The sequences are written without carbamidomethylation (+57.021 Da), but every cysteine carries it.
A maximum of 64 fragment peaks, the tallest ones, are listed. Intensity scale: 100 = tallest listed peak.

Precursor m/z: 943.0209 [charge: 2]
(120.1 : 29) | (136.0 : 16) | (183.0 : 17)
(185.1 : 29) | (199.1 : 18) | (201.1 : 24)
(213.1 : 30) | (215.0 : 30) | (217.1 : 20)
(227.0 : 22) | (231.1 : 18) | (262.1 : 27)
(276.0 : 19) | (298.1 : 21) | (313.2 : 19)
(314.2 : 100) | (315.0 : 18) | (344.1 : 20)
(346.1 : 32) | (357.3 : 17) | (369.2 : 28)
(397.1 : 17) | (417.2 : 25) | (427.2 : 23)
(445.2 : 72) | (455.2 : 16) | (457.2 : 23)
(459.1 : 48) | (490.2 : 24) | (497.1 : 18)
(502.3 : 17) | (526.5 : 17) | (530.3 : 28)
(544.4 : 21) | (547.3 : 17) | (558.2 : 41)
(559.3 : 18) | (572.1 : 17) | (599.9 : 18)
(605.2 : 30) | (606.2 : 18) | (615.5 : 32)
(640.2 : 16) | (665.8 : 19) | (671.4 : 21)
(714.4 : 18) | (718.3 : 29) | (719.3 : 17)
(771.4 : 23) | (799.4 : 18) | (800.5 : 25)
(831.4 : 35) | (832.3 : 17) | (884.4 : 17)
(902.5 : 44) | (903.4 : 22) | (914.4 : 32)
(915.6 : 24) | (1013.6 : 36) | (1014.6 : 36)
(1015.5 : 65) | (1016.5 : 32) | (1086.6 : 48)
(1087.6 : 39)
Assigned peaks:
262.1  y2 +DK
490.2  y4 +DL
605.2  y5 +D
718.3  y6 +L
831.4  y7 +L
902.5  y8 +A
1015.5  y9 +I
1086.6  y10 +A
215.0  b2 +VD
314.2  b3 +V
445.2  b4 +M
558.2  b5 +I
671.4  b6 +I
799.4  b7 +Q
427.2  b4-H2O
417.2  a4
530.3  a5
771.4  a7
884.4  y8-H2O or y16-H2O++
559.3  b5 isotope
719.3  y6 isotope
832.3  y7 isotope
903.4  y8 isotope
1016.5  y9 isotope
1087.6  y10 isotope
Suggested sequence: VDVMIIQAIALLDDLDK (confidence 99%)
Molecular formula: C84H145N19O27S
Monoisotopic mass: 1884.0278 Da
Bond coverage: 13 of 16
From protein: Nucleolar protein 58 (NOP58, Q12499)
Residues: 159-175
Measured neutral mass: 1884.027 Da

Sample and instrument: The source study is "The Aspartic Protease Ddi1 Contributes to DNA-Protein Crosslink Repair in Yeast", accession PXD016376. Taxonomy: Saccharomyces cerevisiae. Protease used: trypsin. Instrument used: Orbitrap Fusion. Fragmentation used: HCD. Low-resolution MS/MS; allow 0.5 m/z on fragment masses.